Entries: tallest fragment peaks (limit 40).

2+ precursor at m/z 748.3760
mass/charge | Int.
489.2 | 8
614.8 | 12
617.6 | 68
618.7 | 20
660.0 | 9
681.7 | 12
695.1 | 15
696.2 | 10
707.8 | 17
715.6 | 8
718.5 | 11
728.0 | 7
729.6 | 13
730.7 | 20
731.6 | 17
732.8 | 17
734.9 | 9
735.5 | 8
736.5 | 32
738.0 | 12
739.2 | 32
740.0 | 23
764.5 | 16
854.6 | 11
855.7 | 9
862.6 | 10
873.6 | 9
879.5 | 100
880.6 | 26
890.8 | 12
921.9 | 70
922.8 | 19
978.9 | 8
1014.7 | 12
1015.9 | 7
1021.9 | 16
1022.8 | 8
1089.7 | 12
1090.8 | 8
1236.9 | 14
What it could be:
  RFESEDDPLFLK (very likely, 90%)
Modifications: none
Monoisotopic mass: 1494.7355 Da
Explained intensity: 44%
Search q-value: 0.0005
Measured neutral mass: 1494.737 Da
Residues the ladder does not order: R1-D6, P8-L9, F10-K12
Annotated peaks: b7+ = 879.5, y5+ = 617.6, precursor-H2O++ = 739.2, a6+ = 736.5, b7+ 13C = 880.6, y5+ 13C = 618.7, b6+ = 764.5, b9+ = 1089.7, y6-NH3+ = 715.6, y8++ or b8++ = 489.2, b9+ 13C = 1090.8

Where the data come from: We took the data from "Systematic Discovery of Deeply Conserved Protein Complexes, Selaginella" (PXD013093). The biological source of the sample is Selaginella moellendorffii. The sample: run type: fraction series; material: green tissue; extract: native protein extract, size exclusion chromatography; fraction: SEC fraction 06. Proteolysis was carried out with trypsin. Which instrument? Orbitrap Fusion Lumos. The fragment scans are low resolution (about ±0.5 m/z).